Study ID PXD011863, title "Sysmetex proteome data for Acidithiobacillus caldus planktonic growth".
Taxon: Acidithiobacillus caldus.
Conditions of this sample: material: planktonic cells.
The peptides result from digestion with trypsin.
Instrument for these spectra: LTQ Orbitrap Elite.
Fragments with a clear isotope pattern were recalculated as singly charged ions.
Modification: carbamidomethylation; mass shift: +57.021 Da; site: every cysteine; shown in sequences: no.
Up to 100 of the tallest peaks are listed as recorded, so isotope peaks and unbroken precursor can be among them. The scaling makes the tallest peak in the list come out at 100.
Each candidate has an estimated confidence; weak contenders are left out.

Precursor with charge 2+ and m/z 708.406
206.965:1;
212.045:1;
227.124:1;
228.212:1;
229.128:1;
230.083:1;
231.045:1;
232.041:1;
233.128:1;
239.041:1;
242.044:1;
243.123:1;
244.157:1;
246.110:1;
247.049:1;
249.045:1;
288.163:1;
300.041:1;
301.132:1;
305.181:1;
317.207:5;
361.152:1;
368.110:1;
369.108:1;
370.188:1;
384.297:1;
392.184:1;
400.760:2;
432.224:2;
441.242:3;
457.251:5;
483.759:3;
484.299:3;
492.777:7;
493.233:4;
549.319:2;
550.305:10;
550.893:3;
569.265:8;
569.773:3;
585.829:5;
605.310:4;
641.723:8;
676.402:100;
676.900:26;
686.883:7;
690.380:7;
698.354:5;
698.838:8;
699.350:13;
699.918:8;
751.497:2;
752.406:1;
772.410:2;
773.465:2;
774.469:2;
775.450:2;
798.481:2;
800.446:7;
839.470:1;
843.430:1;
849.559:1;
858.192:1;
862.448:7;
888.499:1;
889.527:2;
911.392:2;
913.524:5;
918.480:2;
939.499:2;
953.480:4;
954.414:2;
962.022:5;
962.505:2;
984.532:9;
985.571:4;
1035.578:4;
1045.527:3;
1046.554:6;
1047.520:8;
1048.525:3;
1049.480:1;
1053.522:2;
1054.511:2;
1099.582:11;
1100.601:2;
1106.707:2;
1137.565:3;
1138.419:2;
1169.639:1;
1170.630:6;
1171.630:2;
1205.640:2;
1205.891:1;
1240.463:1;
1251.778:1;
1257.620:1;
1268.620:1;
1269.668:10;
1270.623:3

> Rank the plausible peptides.
M[Oxidation]LRGVNILADAVK
How sure: confident

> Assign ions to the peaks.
[(233.128, "a2+"), (243.123, "b2-H2O+"), (317.207, "y3+"), (432.224, "y4+"), (457.251, "b8++"), (483.759, "b9-H2O++"), (492.777, "b9++"), (550.305, "b10++"), (585.829, "b11++"), (676.402, "prec-CH4SO++"), (676.900, "prec-CH4SO++ 13C"), (699.918, "prec-NH3++"), (800.446, "b7+"), (913.524, "b8+"), (984.532, "b9+"), (1035.578, "b10-CH4SO+"), (1099.582, "b10+"), (1100.601, "b10+ 13C"), (1170.630, "b11+"), (1171.630, "b11+ 13C"), (1251.778, "y12-NH3+"), (1269.668, "b12+")]

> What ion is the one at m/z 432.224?
m/z 432.224: y4+, the last 4 residues (DAVK), charge 1+.

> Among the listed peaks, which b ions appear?
b7, b8, b9, b10, b11 and b12.

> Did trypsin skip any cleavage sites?
The sequence shows 1: after R3.

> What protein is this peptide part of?
Chaperonin GroEL (groEL, A0A1E7YW66), residues 16 to 28.